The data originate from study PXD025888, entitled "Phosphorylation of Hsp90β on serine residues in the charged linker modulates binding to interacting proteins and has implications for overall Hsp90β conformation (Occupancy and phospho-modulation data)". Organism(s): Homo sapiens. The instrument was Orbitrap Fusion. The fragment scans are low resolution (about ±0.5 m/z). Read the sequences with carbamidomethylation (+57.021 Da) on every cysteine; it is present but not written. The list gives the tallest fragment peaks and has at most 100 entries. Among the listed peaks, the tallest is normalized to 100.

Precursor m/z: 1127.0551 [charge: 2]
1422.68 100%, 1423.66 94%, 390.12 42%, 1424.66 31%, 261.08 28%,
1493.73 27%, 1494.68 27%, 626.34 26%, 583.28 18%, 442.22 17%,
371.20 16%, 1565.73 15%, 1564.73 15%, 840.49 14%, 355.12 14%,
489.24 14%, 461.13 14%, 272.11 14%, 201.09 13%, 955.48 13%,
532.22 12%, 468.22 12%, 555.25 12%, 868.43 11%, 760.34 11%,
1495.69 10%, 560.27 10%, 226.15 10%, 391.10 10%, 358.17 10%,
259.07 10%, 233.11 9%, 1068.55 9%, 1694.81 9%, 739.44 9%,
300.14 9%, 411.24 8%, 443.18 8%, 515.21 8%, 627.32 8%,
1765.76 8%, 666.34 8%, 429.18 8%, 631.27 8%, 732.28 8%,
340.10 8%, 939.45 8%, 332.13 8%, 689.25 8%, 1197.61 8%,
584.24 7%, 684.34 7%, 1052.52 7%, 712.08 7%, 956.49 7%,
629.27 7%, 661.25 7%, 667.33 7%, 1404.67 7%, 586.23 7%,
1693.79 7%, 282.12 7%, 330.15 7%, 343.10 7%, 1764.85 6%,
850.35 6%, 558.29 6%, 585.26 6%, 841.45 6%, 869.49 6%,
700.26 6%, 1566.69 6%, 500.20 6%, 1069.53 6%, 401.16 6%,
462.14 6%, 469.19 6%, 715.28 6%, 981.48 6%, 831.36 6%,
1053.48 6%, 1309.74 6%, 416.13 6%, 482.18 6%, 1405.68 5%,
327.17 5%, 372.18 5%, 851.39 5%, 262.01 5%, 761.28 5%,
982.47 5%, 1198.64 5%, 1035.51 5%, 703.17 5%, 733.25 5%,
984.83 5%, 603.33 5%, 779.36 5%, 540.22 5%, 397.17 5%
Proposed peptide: MEEVAEAAPQELDTIALASEK(+8) 0.99
Modifications: a heavy SILAC label on K21 | Calculated monoisotopic mass: 2252.0973 Da | Mass error: -0.8 ppm | Protein's organism: Homo sapiens | Order taken from the database: M1-E2, P9-Q10, S19-K21
Peak identities:
| m/z | ion |
|---|---|
| 371.20 | y3 +SEK(+8) |
| 442.22 | y4 +A |
| 555.25 | y5 +L |
| 626.34 | y6 +A |
| 739.44 | y7 +I |
| 840.49 | y8 +T |
| 955.48 | y9 +D |
| 1068.55 | y10 +L |
| 1197.61 | y11 +E |
| 1422.68 | y13 +PQ |
| 712.08 | y13(2+) |
| 1493.73 | y14 +A |
| 1564.73 | y15 +A |
| 1693.79 | y16 +E |
| 1764.85 | y17 +A |
| 261.08 | b2 +ME |
| 390.12 | b3 +E |
| 489.24 | b4 +V |
| 560.27 | b5 +A |
| 689.25 | b6 +E |
| 760.34 | b7 +A |
| 831.36 | b8 +A |
| 1404.67 | y13-H2O |
| 233.11 | a2 |
| 461.13 | a4 |
| 532.22 | a5 |
| 661.25 | a6 |
| 732.28 | a7 |
| 391.10 | b3 iso1 |
| 627.32 | y6 iso1 |
| 761.28 | b7 iso1 |
| 841.45 | y8 iso1 |
| 956.49 | y9 iso1 |
| 1069.53 | y10 iso1 |
| 1198.64 | y11 iso1 |
| 1423.66 | y13 iso1 |
| 1494.68 | y14 iso1 |
| 1565.73 | y15 iso1 |
| 1765.76 | y17 iso1 |